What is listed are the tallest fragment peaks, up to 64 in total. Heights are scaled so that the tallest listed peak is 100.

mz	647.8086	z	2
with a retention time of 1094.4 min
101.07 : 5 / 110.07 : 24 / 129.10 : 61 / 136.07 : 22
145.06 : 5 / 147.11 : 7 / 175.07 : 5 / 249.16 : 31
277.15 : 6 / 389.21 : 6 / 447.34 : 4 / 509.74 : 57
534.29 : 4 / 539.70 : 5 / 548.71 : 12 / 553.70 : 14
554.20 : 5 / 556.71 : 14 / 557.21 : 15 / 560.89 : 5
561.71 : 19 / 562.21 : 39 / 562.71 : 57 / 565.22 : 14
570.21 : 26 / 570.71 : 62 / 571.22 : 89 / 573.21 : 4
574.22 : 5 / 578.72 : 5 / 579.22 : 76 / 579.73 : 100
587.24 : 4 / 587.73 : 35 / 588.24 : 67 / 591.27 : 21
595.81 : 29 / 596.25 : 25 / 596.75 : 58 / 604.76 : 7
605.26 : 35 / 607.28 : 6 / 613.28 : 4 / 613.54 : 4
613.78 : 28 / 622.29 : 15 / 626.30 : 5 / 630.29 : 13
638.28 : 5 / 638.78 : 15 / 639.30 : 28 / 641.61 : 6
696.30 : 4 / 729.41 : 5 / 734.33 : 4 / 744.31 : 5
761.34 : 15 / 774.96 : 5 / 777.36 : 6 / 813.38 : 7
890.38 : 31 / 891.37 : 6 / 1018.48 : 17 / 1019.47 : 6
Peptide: LYKENEENQK
Reliability: 99%
PTMs: none | Calculated mass: 1293.6201 Da | Cleavages seen: 7 of 9 | Source protein: E3 ubiquitin-protein ligase RNF34 (RNF34, Q969K3) | Location: 299-308
Ion assignments: y(1) (147.11), y(3) (389.21), y(6) (761.34), y(7) (890.38), y(8) (1018.48), y(8)^2+ (509.74), y(9)^2+ (591.27), b(2) (277.15), b(4) (534.29), b(6) (777.36), y(1)-H2O (129.10), y(6)-NH3 (744.31), a(2) (249.16), precursor-NH3^2+ (639.30), imm. Q (101.07), imm. Y (136.07)

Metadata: Sample origin: Homo sapiens. Cleaved with trypsin. Tandem mass spectra were obtained on Q Exactive.